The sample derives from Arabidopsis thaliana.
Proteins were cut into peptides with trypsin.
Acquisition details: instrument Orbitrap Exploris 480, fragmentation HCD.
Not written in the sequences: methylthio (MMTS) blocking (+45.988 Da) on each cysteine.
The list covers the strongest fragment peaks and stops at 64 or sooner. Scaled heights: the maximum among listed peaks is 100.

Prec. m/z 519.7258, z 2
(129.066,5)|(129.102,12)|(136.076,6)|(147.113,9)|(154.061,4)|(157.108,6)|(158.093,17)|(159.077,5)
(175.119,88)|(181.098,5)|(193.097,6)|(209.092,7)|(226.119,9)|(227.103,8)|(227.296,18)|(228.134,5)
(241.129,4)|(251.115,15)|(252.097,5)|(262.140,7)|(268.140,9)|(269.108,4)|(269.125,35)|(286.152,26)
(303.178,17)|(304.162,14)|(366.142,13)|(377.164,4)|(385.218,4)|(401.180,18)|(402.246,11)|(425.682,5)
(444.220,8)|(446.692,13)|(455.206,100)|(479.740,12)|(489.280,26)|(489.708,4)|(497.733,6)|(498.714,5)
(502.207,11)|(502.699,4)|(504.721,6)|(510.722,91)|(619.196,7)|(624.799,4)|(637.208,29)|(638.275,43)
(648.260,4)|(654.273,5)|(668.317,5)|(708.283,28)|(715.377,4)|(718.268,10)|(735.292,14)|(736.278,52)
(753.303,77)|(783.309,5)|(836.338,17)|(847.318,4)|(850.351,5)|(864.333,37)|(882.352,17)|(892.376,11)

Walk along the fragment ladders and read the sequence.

The neutral mass is 1037.437 Da for the 2+ precursor at m/z 519.7258.

In the y series, reading runs from the C-terminus and begins at water plus a proton (19.018):
y1 175.119: +156.101 = R
y2 303.178: +128.059 = Q
y3 402.246: +99.068 = V
y4 489.280: +87.034 = S
y5 638.275: +148.995 = C(+45.99)
y6 753.303: +115.028 = D
Gap from the last y ion to MH+: 285.14 = perhaps E + R, or V + W (order unknown)

In the b series, reading runs from the N-terminus and begins at a proton (1.007):
b2 286.152: +285.145 = perhaps E + R, or V + W (order unknown)
b3 401.180: +115.028 = D
b5 637.208: +236.028 = perhaps C(+45.99) + S (order unknown)
b6 736.278: +99.070 = V
b7 864.333: +128.055 = Q
From the final b ion to the full peptide (MH+, water subtracted): 156.10 = R

Together the steps give [285.145 Da]DCSVQR, with each open stretch written as its mass.

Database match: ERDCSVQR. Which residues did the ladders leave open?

The gap of 285.145 is ER, calculated 285.144.
The peptide's calculated mass is 1037.438 Da.

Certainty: very strong
Matched peaks:
175.119,y1 +R
303.178,y2 +Q
402.246,y3 +V
489.280,y4 +S
638.275,y5 +C
753.303,y6 +D
455.206,y7(2+) +R
286.152,b2 +ER
401.180,b3 +D
637.208,b5 +CS
736.278,b6 +V
864.333,b7 +Q
157.108,y1-H2O
158.093,y1-NH3
385.218,y3-NH3
735.292,y6-H2O
892.376,y7-NH3
446.692,y7-NH3(2+)
268.140,b2-H2O
269.125,b2-NH3
619.196,b5-H2O
718.268,b6-H2O
708.283,a6
836.338,a7
510.722,precursor-H2O(2+)
228.134,internal VQ